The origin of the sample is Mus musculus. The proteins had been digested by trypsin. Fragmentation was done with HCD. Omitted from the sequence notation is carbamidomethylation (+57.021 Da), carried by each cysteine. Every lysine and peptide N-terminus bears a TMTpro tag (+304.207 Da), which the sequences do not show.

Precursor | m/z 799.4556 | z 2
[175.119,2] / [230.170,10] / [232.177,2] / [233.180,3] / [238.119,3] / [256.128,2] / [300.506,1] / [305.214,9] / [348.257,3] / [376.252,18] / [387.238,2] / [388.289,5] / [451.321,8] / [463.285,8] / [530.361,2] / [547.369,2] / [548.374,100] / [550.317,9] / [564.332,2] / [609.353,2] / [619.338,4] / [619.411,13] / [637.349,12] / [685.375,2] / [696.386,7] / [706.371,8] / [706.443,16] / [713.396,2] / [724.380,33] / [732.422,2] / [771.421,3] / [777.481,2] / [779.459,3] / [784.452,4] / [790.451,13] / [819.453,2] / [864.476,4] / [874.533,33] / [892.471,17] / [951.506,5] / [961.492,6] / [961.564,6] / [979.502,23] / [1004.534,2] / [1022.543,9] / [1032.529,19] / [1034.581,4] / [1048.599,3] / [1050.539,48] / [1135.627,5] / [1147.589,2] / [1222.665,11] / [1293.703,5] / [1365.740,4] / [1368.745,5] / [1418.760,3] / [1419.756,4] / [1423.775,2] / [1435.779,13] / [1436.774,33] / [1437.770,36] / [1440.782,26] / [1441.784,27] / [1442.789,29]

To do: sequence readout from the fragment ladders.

Given a precursor m/z of 799.4556 and a charge of 2+, the neutral mass equals 1596.897 Da.

y ions read from the C-terminal end; the starting point is water plus a proton (19.018):
y1 451.321: +432.303 = K(+304.21)
y2 548.374: +97.053 = P
y3 619.411: +71.037 = A
y4 706.443: +87.032 = S
y5 777.481: +71.038 = A
y6 874.533: +97.052 = P
y7 961.564: +87.031 = S
y8 1048.599: +87.035 = S
y9 1135.627: +87.028 = S
y10 1222.665: +87.038 = S
Last y ion to MH+: 375.24 = A with the terminal +304.21

b fragments, read from the N-terminus, starting with one proton (1.007):
b1 376.252: +375.245 = A with the terminal +304.21
b2 463.285: +87.033 = S
b3 550.317: +87.032 = S
b4 637.349: +87.032 = S
b5 724.380: +87.031 = S
b7 892.471: +168.091 = perhaps A + P (order unknown)
b8 979.502: +87.031 = S
b9 1050.539: +71.037 = A
b10 1147.589: +97.050 = P
Interval from the last b ion to the full peptide (MH+ less H2O): 432.30 = K(+304.21)

The matched peptide reads ASSSSPASAPK and has a calculated mass of 1596.897 Da.

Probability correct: 0.99
Peaks accounted for: {"548.374": "y2", "1050.539": "b9", "724.380": "b5", "874.533": "y6", "979.502": "b8", "1032.529": "b9-18", "376.252": "b1", "892.471": "b7", "706.443": "y4", "790.451": "p-18(2+)", "619.411": "y3", "637.349": "b4", "1222.665": "y10", "1022.543": "a9", "550.317": "b3", "305.214": "whole tag", "463.285": "b2", "451.321": "y1", "706.371": "b5-18", "696.386": "a5", "961.564": "y7", "961.492": "b8-18", "1135.627": "y9", "951.506": "a8", "864.476": "a7", "619.338": "b4-18", "1048.599": "y8", "348.257": "a1", "238.119": "int(SPA-18)", "1147.589": "b10", "777.481": "y5", "609.353": "a4", "530.361": "y2-18", "256.128": "int(SPA)"}